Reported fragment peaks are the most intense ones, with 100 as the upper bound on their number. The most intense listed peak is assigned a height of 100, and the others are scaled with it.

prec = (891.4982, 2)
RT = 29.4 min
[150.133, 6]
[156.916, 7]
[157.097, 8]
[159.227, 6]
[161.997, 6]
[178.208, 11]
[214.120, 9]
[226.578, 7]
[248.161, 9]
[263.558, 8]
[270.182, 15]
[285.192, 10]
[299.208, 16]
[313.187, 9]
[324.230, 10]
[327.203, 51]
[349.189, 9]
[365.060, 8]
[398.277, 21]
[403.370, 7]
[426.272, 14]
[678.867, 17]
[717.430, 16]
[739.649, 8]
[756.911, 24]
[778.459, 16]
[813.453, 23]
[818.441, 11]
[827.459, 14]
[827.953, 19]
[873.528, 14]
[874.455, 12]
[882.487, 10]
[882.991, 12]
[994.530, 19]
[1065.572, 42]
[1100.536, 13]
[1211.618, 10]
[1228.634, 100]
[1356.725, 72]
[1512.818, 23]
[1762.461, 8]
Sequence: GVIGVKYATDRVGAFTK - high, 99%
Modifications: none; Chemical formula: C81H132N22O23; Calculated monoisotopic mass: 1780.9836 Da; Precursor error: -1.0 ppm; Cleavages seen: 10 of 16; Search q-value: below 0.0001; Protein match: DUF1573 domain-containing protein (Fjoh_1722, A5FJ62); Location: 100-116; Species: Flavobacterium johnsoniae
Fragment matches: y(2)+ 248.16, y(7)+ 778.46, y(9)+ 994.53, y(10)+ 1065.57, y(11)+ 1228.63, y(12)+ 1356.73, y(12)++ 678.87, y(14)+ 1512.82, y(14)++ 756.91, y(15)++ 813.45, b(2)+ 157.10, b(3)+ 270.18, b(4)+ 327.20, b(5)+ 426.27, b(7)+ 717.43, b(16)++ 818.44, y(11)-NH3+ 1211.62, a(4)+ 299.21, a(5)+ 398.28, precursor-H2O++ 882.49, precursor-NH3++ 882.99, internal GVK 285.19

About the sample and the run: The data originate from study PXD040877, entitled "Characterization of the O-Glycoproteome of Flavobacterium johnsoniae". The sample was sourced from Flavobacterium johnsoniae UW101. Sample conditions: strain: UW101; extract: SDS-PAGE gel bands, trypsin digest. Digest: trypsin. Run on Orbitrap Fusion Lumos.